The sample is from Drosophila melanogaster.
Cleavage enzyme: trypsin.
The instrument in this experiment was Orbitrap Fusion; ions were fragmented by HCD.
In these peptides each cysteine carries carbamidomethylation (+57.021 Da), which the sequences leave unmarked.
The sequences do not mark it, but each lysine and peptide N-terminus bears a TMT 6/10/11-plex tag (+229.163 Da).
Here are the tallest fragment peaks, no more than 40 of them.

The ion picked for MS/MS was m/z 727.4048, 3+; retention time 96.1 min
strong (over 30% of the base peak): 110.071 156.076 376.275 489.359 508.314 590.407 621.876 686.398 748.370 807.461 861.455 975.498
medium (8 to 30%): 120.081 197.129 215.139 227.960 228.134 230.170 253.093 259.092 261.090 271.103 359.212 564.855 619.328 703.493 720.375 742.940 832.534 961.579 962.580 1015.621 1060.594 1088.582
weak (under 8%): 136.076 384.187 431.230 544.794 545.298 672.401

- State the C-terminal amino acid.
  Lysine, written K.

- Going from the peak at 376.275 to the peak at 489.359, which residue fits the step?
  The separation is 113.084, consistent with leucine or isoleucine (L/I) at residue mass 113.084.

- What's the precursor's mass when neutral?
  A neutral mass of 2179.193 Da follows from (m/z − 1.00728) × 3.

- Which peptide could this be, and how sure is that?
  EPYEINLMEELTLK, 99%

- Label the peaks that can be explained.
  136.076 (imm Y), 197.129 (int. LT-H2O), 215.139 (int. LT), 228.134 (int. IN), 230.170 (tag ion), 259.092 (int. EE), 261.090 (int. ME), 359.212 (b1), 376.275 (y1), 489.359 (y2), 590.407 (y3), 619.328 (b3), 703.493 (y4), 720.375 (a4), 748.370 (b4), 832.534 (y5), 861.455 (b5), 961.579 (y6), 962.580 (y6 isotope), 975.498 (b6), 1088.582 (b7)

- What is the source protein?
  ATP-dependent RNA helicase me31b (me31B, P23128), residues 255 to 268.

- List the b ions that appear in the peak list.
  b1, b3, b4, b5, b6 and b7.